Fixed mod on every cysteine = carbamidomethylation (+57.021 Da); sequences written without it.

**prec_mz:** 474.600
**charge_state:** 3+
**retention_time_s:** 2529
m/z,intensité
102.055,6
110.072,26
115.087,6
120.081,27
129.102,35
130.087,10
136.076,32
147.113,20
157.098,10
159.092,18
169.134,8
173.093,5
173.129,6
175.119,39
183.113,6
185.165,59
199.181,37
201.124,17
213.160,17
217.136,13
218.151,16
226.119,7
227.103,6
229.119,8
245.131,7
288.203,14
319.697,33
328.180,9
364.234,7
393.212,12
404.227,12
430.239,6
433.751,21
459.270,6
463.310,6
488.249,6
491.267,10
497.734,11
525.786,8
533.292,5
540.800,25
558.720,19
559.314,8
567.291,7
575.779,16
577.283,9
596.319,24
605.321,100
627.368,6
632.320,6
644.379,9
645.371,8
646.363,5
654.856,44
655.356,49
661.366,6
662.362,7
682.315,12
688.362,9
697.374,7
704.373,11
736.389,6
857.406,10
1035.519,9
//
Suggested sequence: IVEVDIDGRLHR
Est. probability: 99%
Monoisotopic mass: 1420.7787 Da
Bond coverage: 7 of 11
Species: Homo sapiens
Neutral mass: 1420.778 Da
Order taken from the database: I6-D7, G8-H11
Fragment assignments: 175.12 (y1), 319.70 (y5++), 433.75 (y7++), 491.27 (y8++), 540.80 (y9++), 605.32 (y10++), 654.86 (y11++), 213.16 (b2), 736.39 (y6-NH3), 596.32 (y10-H2O++), 185.17 (a2), 102.06 (immonium E), 110.07 (immonium H), 655.36 (y11++ 13C)

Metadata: The sample originates from Homo sapiens. Sample details: strain: U2OS; treatment: hydroxyurea; time: 2 h; extract: His10-SUMO-2 conjugate purification (denaturing). For digestion, trypsin was used. Method used for fragmentation: HCD.